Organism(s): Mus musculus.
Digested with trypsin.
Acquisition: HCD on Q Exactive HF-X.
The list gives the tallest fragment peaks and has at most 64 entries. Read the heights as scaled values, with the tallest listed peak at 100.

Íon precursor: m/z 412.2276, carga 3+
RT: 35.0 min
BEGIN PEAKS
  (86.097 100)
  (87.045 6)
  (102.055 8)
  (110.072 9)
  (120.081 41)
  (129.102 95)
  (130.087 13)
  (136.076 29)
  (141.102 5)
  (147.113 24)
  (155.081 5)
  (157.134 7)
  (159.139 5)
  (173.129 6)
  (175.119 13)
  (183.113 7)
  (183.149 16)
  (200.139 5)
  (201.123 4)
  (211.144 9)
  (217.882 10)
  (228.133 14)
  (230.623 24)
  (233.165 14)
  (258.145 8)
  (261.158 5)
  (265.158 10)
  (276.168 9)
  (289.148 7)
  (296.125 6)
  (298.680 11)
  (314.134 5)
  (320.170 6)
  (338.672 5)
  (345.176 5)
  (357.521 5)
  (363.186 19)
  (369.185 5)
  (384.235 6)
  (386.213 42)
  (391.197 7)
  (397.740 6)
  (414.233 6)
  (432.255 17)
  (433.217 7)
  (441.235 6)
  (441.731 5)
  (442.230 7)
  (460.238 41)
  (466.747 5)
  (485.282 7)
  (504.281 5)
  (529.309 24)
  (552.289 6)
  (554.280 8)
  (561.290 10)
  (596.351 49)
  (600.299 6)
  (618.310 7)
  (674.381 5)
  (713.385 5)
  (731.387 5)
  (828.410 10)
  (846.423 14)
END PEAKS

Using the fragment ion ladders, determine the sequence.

With m/z 412.2276 and charge 3+, the precursor has a neutral mass of 1233.661 Da.

The y-ion series, read from the C-terminus, with a start of 19.018 (water plus a proton):
y1 147.113: +128.095 = K
y3 363.186: +216.073 = tentatively D + T, or E + S, order unknown
y4 460.238: +97.052 = P
y5 561.290: +101.052 = T
y6 618.310: +57.020 = G
y7 731.387: +113.077 = L/I
y8 846.423: +115.036 = D
Whole peptide (MH+) minus the last y ion: 388.25 = an unread stretch

b series, read from the N-terminus, starting from a proton (1.007):
b2 261.158: +260.151 = tentatively F + L/I, order unknown
b4 504.281: +243.123 = tentatively D + K, or R + S, order unknown
b6 674.381: +170.100 = tentatively A + V, or G + L/I, order unknown

Across the two ladders, b 261.158 to the complement of y 846.423: 128.09 = K

The steps fix (260.151 Da)KDLGTP(216.073 Da)K, where a mass stands for residues that they leave open. I and L are not distinguished.

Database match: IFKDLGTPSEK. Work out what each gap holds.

260.151 = IF (calculated 260.152)
216.073 = SE (calculated 216.075)
Whole peptide: calculated 1233.661 Da, measured 1233.661.

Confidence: very strong, 99%
Peaks accounted for: 86.097 = immonium L/I | 129.102 = y1-H2O | 120.081 = immonium F | 460.238 = y4 | 147.113 = y1 | 230.623 = y4^2 | 363.186 = y3 | 233.165 = a2 | 846.423 = y8 | 130.087 = y1-NH3 | 561.290 = y5 | 828.410 = y8-H2O | 276.168 = internal FK | 102.055 = immonium E | 258.145 = y2-H2O | 391.197 = internal FKD | 442.230 = y4-H2O | 618.310 = y6 | 552.289 = y10-H2O^2 | 296.125 = internal PSE-H2O | 414.233 = internal KDLG | 600.299 = y6-H2O | 731.387 = y7 | 504.281 = b4 | 261.158 = b2 | 674.381 = b6 | 713.385 = y7-H2O | 345.176 = y3-H2O | 314.134 = internal PSE